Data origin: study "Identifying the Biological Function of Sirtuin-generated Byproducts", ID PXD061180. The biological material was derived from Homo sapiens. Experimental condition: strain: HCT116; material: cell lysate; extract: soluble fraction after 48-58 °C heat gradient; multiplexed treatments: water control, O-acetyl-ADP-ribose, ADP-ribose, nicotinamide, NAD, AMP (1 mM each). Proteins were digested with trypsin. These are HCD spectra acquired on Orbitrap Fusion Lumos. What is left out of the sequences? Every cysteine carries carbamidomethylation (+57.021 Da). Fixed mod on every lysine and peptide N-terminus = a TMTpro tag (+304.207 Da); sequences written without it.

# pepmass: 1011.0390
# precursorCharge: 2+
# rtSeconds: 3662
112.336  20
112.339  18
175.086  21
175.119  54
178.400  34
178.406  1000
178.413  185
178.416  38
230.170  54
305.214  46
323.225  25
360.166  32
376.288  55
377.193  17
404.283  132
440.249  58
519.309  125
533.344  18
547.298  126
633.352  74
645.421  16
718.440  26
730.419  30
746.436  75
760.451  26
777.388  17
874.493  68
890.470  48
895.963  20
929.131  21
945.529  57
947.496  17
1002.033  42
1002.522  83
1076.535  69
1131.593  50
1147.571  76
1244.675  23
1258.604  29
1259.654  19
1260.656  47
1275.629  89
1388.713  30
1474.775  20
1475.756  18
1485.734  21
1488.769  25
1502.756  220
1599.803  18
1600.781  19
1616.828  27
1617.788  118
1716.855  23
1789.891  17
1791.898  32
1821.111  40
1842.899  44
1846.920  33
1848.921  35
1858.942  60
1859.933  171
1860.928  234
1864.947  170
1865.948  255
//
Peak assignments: y1 175.12, y2 377.19, y4 547.30, y6 777.39, y7 890.47, y9 1076.54, y10 1147.57, y11 1275.63, y12 1388.71, y13 1502.76, y14 1617.79, b1 404.28, b2 519.31, b3 633.35, b4 746.44, b5 874.49, b6 945.53, b8 1131.59, b9 1244.68, b11 1474.78, y2-NH3 360.17, y11-NH3 1258.60, y13-NH3 1485.73, a1 376.29, a4 718.44, precursor-H2O 2+ 1002.03, precursor-NH3 2+ 1002.52, whole tag 305.21
Likeliest peptide: VDNIQAGELTEGIW[+15.9949]R
Match probability: 0.90
PTMs: oxidation on W14 | Theoretical neutral mass: 2020.0550 Da | Intensity explained: 39% | Stretches of unproven order: G7-E8, T10-E11, G12-I13